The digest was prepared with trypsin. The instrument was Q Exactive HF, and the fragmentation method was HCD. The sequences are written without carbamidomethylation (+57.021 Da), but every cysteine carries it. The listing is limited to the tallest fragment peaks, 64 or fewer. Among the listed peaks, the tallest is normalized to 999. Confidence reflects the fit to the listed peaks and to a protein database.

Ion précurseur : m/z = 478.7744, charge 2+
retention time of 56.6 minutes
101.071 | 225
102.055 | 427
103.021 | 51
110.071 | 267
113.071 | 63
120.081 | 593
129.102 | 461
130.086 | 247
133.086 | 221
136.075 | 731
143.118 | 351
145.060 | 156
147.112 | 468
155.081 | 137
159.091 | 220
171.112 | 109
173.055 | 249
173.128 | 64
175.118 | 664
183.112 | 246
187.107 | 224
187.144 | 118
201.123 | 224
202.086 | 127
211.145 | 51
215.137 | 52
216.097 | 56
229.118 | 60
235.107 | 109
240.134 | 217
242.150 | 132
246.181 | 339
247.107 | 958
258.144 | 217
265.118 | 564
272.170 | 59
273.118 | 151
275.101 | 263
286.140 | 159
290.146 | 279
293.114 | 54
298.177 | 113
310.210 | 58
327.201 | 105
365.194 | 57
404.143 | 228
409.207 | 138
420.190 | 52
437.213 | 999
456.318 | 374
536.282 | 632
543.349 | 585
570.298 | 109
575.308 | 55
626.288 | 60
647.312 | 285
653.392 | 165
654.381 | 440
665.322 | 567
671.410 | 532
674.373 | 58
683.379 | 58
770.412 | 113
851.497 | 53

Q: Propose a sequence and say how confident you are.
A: DGLQSPIVK [99%]

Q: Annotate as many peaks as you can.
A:
147.112	y1
246.181	y2
456.318	y4
543.349	y5
671.410	y6
173.055	b2
286.140	b3
129.102	y1-H2O
130.086	y1-NH3
653.392	y6-H2O
654.381	y6-NH3
327.201	y6-H2O++
145.060	a2
258.144	a3
298.177	int SPI
310.210	int PIV
101.071	imm(Q)

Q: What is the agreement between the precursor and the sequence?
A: Using the theoretical m/z of 478.7742, one obtains an error of +0.4 ppm.

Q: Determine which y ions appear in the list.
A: y1, y2, y4, y5 and y6.

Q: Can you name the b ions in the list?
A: b2 and b3.

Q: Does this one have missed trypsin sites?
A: Zero.